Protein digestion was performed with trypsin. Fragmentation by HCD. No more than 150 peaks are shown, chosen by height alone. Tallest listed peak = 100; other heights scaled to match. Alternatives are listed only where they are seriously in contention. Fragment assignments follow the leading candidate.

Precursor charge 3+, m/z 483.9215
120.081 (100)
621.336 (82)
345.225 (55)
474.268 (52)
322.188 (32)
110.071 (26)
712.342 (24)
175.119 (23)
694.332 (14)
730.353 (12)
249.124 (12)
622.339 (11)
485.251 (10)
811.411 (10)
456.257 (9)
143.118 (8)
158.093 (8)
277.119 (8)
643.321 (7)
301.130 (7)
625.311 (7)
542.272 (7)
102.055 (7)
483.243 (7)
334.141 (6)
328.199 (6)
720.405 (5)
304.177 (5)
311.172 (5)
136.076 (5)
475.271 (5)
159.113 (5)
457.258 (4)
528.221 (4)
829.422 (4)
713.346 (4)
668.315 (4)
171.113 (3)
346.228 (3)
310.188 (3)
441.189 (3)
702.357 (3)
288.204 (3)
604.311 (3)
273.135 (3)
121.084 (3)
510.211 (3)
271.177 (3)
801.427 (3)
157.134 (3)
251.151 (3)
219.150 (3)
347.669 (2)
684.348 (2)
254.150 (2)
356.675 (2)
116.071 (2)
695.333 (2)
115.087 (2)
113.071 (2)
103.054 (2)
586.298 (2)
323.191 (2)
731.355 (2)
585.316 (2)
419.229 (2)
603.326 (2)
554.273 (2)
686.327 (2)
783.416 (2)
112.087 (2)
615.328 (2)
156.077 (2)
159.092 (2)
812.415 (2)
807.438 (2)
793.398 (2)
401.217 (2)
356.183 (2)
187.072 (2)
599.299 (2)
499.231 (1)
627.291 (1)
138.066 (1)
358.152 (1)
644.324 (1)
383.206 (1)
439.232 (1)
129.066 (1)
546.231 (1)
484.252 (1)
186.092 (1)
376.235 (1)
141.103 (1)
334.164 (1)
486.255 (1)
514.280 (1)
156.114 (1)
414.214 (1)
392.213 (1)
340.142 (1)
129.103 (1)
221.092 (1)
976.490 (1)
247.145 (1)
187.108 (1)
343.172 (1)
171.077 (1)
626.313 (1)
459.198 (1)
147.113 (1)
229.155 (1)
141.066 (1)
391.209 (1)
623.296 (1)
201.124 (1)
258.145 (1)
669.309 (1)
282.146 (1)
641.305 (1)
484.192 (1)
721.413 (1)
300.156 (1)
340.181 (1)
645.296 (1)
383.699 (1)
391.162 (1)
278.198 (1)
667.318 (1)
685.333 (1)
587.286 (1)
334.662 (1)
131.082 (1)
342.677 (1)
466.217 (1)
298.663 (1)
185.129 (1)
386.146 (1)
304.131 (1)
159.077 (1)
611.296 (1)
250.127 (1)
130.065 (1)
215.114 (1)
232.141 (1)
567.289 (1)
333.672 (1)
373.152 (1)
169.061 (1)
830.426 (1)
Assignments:
- 120.081: Imm-F
- 621.336: y(5)
- 345.225: y(3)
- 474.268: y(4)
- 322.188: b(3)
- 110.071: Imm-H
- 712.342: b(7)-H2O
- 175.119: y(1)
- 730.353: b(7)
- 249.124: int. FE-CO
- 622.339: y(5) 13C
- 811.411: b(8)-H2O
- 456.257: y(4)-H2O
- 143.118: int. GI-CO
- 158.093: y(1)-NH3
- 277.119: int. FE
- 643.321: b(6)
- 301.130: int. HY
- 625.311: b(6)-H2O
- 542.272: b(5)
- 102.055: Imm-E
- 334.141: int. FEG
- 328.199: y(3)-NH3
- 720.405: y(6)
- 304.177: b(3)-H2O
- 311.172: y(5)(2+)
- 136.076: Imm-Y
- 475.271: y(4) 13C
- 159.113: int. SV-CO
- 457.258: y(4)-H2O 13C
- 829.422: b(8)
- 713.346: b(7)-H2O 13C
- 171.113: int. GI
- 346.228: y(3) 13C
- 702.357: a(7)
- 288.204: y(2)
- 604.311: y(5)-NH3
- 273.135: int. HY-CO
- 121.084: Imm-F 13C
- 271.177: y(2)-NH3
- 801.427: a(8)
- 157.134: a(2)
- 251.151: int. LH
- 219.150: int. VF-CO
- 356.675: b(7)-H2O(2+)
- 323.191: b(3) 13C
- 731.355: b(7) 13C
- 603.326: y(5)-H2O
- 112.087: Imm-R-NH3
- 615.328: a(6)
- 812.415: b(8)-H2O 13C
- 807.438: y(7)
- 187.072: int. EG
- 358.152: int. HYG
- 644.324: b(6) 13C
- 514.280: a(5)
- 414.214: int. LHY
- 221.092: int. YG
- 976.490: b(9)
- 247.145: int. VF
- 187.108: int. SV
- 626.313: b(6)-H2O 13C
- 459.198: int. HYGT
- 141.066: int. GT-H2O
- 282.146: int. EGI-H2O
- 721.413: y(6) 13C
- 300.156: int. EGI
- 131.082: int. GT-CO
- 185.129: b(2)
- 159.077: int. GT
- 250.127: int. FE-CO 13C
- 169.061: int. EG-H2O
- 830.426: b(8) 13C
Suggested sequence: ALHYGTSVFEGIR - very high, 99%
Monoisotopic mass: 1448.7412 Da | Precursor error: +1.0 ppm | Explained intensity: 83% | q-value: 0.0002 | Precursor neutral mass: 1448.743 Da | Residues whose order the peaks leave open: A1-L2, Y4-G5